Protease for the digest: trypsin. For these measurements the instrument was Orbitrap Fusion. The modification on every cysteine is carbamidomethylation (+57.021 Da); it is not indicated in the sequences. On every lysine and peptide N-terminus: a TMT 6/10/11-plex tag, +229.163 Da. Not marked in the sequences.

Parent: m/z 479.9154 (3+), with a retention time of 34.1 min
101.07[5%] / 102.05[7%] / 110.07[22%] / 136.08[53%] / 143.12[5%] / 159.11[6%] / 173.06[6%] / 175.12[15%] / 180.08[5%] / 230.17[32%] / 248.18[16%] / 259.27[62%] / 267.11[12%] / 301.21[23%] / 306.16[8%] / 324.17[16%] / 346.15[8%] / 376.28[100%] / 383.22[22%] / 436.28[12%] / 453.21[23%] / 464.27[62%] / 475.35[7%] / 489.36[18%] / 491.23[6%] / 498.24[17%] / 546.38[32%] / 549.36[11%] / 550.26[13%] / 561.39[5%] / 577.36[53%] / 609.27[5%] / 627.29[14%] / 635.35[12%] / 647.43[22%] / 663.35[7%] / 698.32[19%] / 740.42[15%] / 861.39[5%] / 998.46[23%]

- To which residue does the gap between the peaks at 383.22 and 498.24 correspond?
  gap=115.02; residue=aspartate (D); residue mass=115.03

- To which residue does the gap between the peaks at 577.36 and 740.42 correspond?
  Taking the difference yields 163.06, in agreement with tyrosine (Y), residue mass 163.06.

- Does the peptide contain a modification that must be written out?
  No modification to report.

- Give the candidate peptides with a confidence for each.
  #1 AYLYAEDAHR (confidence 0.99)

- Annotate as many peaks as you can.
  m/z 175.12: y1
m/z 383.22: y3
m/z 498.24: y4
m/z 627.29: y5
m/z 698.32: y6
m/z 861.39: y7
m/z 301.21: b1
m/z 464.27: b2
m/z 577.36: b3
m/z 740.42: b4
m/z 609.27: y5-H2O
m/z 436.28: a2
m/z 549.36: a3
m/z 102.05: imm E
m/z 110.07: imm H
m/z 136.08: imm Y
m/z 230.17: tag ion